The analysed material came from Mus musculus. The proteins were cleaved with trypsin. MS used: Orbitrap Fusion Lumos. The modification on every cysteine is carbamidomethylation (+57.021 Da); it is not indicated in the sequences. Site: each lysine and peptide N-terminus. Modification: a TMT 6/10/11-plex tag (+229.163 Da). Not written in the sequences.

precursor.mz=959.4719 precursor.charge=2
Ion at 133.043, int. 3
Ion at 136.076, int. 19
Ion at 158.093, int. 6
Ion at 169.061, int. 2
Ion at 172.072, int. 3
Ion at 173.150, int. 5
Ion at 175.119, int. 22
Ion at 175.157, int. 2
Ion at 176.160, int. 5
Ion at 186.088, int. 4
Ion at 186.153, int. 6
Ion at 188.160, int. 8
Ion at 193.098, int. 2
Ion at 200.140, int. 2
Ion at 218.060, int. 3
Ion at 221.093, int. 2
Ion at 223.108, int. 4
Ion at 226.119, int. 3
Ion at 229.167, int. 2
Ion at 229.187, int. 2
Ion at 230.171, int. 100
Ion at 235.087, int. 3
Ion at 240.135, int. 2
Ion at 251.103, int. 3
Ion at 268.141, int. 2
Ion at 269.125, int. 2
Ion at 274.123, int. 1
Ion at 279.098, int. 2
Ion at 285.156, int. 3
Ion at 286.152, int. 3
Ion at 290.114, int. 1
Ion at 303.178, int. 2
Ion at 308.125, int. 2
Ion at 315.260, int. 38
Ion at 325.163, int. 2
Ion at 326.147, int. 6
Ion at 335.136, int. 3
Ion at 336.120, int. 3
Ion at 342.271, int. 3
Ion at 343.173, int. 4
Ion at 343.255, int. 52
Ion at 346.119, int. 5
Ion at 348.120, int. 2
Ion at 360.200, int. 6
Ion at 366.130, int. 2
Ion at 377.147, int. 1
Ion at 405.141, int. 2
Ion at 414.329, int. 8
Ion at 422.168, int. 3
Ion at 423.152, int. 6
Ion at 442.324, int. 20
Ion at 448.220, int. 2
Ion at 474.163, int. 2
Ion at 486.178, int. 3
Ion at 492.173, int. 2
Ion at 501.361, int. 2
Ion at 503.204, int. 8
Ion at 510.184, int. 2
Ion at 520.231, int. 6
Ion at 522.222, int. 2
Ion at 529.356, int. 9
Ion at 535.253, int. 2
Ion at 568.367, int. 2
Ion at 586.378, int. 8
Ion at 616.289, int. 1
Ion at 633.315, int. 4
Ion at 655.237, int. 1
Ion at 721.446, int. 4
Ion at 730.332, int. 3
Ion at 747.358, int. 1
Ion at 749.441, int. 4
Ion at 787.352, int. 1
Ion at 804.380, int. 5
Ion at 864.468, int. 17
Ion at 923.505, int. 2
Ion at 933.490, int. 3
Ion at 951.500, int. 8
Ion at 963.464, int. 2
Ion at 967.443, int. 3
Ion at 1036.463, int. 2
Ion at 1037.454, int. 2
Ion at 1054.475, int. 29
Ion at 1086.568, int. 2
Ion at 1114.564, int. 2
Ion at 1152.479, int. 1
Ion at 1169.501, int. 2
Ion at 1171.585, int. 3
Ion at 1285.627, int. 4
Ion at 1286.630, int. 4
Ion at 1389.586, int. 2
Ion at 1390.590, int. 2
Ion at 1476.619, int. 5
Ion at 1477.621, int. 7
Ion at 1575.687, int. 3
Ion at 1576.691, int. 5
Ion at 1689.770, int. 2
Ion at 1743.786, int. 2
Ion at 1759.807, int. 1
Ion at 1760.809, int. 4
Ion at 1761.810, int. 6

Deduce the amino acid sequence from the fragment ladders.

A neutral mass of 1916.929 Da follows from the precursor at m/z 959.4719 with charge 2+.

y ions: C-terminus first, starting mass water plus a proton (19.018):
y1 175.119: +156.101 = R
y2 303.178: +128.059 = Q
y3 360.200: +57.022 = G
y4 520.231: +160.031 = C(+57.02)
y5 633.315: +113.084 = L/I
y6 747.358: +114.043 = N
y7 804.380: +57.022 = G
y8 967.443: +163.063 = Y
y9 1054.475: +87.032 = S
y10 1169.501: +115.026 = D
y12 1389.586: +220.085 = tentatively G + Y, order unknown
y13 1476.619: +87.033 = S
y14 1575.687: +99.068 = V
Delta (MH+ - last y): 342.25 = L/I with the terminal +229.16

For the b series, read from the N-terminus and start from a proton (1.007):
b1 343.255: +342.248 = L/I with the terminal +229.16
b2 442.324: +99.069 = V
b3 529.356: +87.032 = S
b4 586.378: +57.022 = G
b5 749.441: +163.063 = Y
b6 864.468: +115.027 = D
b7 951.500: +87.032 = S
b8 1114.564: +163.064 = Y
b9 1171.585: +57.021 = G
b10 1285.627: +114.042 = N

LVSGYDSYGNICGQR matches; calculated mass 1916.925 Da. These steps cannot tell L from I.

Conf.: 99%
Peak assignments:
- 230.171: cleaved tag
- 343.255: b1
- 315.260: a1
- 1054.475: y9
- 175.119: y1
- 442.324: b2
- 136.076: Imm-Y
- 864.468: b6
- 529.356: b3
- 414.329: a2
- 503.204: y4-17
- 951.500: b7
- 586.378: b4
- 1477.621: y13 M+1
- 423.152: SGYD internal
- 360.200: y3
- 158.093: y1-17
- 520.231: y4
- 346.119: CGQ internal
- 1476.619: y13
- 1576.691: y14 M+1
- 804.380: y7
- 749.441: b5
- 1286.630: b10 M+1
- 1285.627: b10
- 223.108: SY-28 internal
- 721.446: a5
- 633.315: y5
- 186.088: GQ internal
- 343.173: y3-17
- 730.332: y6-17
- 286.152: y2-17
- 133.043: Imm-C(cam)
- 251.103: SY internal
- 933.490: b7-18
- 285.156: GNI internal
- 335.136: YGN internal
- 967.443: y8
- 1575.687: y14
- 1171.585: b9
- 422.168: SYGN internal
- 218.060: CG internal
- 172.072: GN internal
- 336.120: GYD internal
- 308.125: SGY internal
- 501.361: a3
- 1390.590: y12 M+1
- 1389.586: y12
- 1086.568: a8
- 348.120: YDS-18 internal
- 1169.501: y10
- 279.098: YD internal
- 303.178: y2
- 366.130: YDS internal
- 1037.454: y9-17
- 221.093: GY internal
- 193.098: GY-28 internal
- 568.367: b4-18
- 448.220: YGNI internal
- 1114.564: b8
- 1036.463: y9-18
- 923.505: a7
- 1152.479: y10-17
- 274.123: IC internal
- 747.358: y6
- 616.289: y5-17
- 787.352: y7-17
- 290.114: SGY-18 internal